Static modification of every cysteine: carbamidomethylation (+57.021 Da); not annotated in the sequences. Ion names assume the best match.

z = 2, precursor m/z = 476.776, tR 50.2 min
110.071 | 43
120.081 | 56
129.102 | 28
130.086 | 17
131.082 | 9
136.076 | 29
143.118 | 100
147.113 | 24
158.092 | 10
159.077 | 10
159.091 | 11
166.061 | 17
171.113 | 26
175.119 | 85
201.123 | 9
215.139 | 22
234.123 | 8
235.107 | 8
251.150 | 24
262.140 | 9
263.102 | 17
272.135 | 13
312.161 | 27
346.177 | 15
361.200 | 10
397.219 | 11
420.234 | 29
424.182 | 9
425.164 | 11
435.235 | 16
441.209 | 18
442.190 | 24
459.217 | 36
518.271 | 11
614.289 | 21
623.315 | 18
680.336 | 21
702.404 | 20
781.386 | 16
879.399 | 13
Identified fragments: 147.113 y1, 262.140 y2, 702.404 y6, 420.234 y7^2, 251.150 b2, 129.102 y1-H2O, 130.086 y1-NH3, 110.071 immonium H
Ranked matches: {"IHLEVVDK": 0.99}
Mods: none
Matched intensity: 22%
Source protein: Sodium channel regulatory subunit beta-1 (SCN1B, Q17QN4)
Location: 142-149
Species: Bos taurus

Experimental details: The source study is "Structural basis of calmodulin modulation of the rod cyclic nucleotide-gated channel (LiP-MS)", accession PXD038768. This sample is of Bos taurus origin. Digestion protease: trypsin. The instrument in this experiment was Orbitrap Exploris 480; ions were fragmented by HCD.